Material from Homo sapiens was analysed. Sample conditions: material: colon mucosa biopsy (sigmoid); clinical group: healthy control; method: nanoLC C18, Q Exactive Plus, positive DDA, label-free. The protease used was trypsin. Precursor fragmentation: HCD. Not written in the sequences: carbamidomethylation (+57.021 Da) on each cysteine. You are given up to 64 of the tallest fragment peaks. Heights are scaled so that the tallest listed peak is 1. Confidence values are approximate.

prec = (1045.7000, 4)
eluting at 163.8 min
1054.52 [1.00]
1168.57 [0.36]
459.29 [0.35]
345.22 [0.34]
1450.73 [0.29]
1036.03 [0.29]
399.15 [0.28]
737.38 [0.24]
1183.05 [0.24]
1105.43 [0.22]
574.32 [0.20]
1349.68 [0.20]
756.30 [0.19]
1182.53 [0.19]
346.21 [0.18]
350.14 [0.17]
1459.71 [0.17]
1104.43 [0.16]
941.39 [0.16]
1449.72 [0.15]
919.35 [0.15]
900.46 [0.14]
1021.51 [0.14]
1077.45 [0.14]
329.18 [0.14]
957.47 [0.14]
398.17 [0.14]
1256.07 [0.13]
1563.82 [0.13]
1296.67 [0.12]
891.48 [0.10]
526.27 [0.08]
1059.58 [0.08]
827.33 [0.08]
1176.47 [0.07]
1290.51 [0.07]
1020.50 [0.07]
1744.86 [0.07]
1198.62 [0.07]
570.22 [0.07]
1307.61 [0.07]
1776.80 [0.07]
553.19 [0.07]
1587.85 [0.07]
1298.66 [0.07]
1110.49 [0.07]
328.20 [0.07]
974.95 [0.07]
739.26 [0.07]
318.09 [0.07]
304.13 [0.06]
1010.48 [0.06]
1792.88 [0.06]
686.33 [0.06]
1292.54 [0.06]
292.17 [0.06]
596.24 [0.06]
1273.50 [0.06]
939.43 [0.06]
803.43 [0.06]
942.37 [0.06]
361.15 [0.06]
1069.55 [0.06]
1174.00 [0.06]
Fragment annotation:
m/z 346.21: y(3)
m/z 459.29: y(4)
m/z 574.32: y(5)
m/z 737.38: y(6)
m/z 900.46: y(7)
m/z 957.47: y(8)
m/z 1054.52: y(9)
m/z 1168.57: y(10)
m/z 1296.67: y(11)
m/z 1459.71: y(12)
m/z 1776.80: y(15)
m/z 939.43: y(16) 2+
m/z 974.95: y(17) 2+
m/z 1010.48: y(18) 2+
m/z 1110.49: y(20) 2+
m/z 1182.53: y(22) 2+
m/z 1256.07: y(23) 2+
m/z 350.14: b(3)
m/z 919.35: b(9)
m/z 1105.43: b(10)
m/z 1176.47: b(11)
m/z 1290.51: b(12)
m/z 328.20: y(3)-H2O
m/z 329.18: y(3)-NH3
m/z 1174.00: y(22)-NH3 2+
m/z 1273.50: b(12)-NH3
m/z 292.17: YK internal
m/z 318.09: SDD internal
m/z 570.22: PEGDGN internal
m/z 596.24: PGYYD internal
Candidate: ADYPEGDGNWANYNTFGSAEAATSDDYKNPGYYDIQAK picked at isotope +1 (0.60); or ADYPEGDGNWANYN(+0.98)TFGSAEAATSDDYKNPGYYDIQAK (0.25); or none of these (0.15)
Deamidation and a 13C precursor both add about 1 Da.
Source protein: Intelectin-2 (ITLN2, Q8WWU7)
Position in protein: 120-157